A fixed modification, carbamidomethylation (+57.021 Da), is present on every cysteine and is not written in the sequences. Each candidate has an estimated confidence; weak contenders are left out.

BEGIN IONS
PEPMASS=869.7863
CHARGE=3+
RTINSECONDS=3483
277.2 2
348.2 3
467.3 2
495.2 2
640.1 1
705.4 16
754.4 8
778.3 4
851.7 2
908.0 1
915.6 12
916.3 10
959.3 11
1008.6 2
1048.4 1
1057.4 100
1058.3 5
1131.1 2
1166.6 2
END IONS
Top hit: FEAFPVSPPEHIAAAHIETFAVAR
Confidence in the match: 90%
PTMs: none
Chemical formula: C122H179N31O33
Precursor error: +3.4 ppm
Matched intensity: 84%
Observed mass: 2606.337 Da
Order not fixed by the main ion series: F1-E2, P8-R24
Peaks accounted for: b2+ (277.2), b3+ (348.2), a4+ (467.3), b4+ (495.2), y20+++ (705.4), b7+ (778.3), y17++ (915.6), y18++ (959.3), y19++ (1008.6), y20++ (1057.4), y22++ (1166.6)

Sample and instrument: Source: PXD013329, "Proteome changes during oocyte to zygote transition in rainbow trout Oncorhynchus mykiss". Derived from Oncorhynchus mykiss. Recorded for this sample: material: egg; extract: 1% SDS lysate, in-gel trypsin digest. Cleaved with trypsin. The instrument in this experiment was LTQ Orbitrap Elite; ions were fragmented by CID. Fragments were measured at unit resolution, so match them within 0.5 m/z.